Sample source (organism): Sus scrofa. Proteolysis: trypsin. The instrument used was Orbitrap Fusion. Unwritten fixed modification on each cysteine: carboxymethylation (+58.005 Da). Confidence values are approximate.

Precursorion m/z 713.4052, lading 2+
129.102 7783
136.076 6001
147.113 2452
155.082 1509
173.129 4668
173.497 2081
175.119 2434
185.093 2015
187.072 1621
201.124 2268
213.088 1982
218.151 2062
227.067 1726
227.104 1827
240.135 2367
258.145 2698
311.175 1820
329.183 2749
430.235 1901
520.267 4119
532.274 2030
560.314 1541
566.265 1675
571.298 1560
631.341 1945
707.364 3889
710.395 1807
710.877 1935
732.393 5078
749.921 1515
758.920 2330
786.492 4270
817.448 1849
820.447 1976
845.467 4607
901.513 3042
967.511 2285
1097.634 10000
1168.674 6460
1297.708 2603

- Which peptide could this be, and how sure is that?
  KEAPVDLLSQIGR
ID confidence: 99%

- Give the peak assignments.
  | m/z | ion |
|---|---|
| 175.119 | y(1) |
| 240.135 | b(2)-H2O |
| 258.145 | b(2) |
| 311.175 | b(3)-H2O |
| 329.183 | b(3) |
| 560.314 | y(5) |
| 786.492 | y(7) |
| 901.513 | y(8) |
| 1097.634 | y(10) |
| 1168.674 | y(11) |
| 1297.708 | y(12) |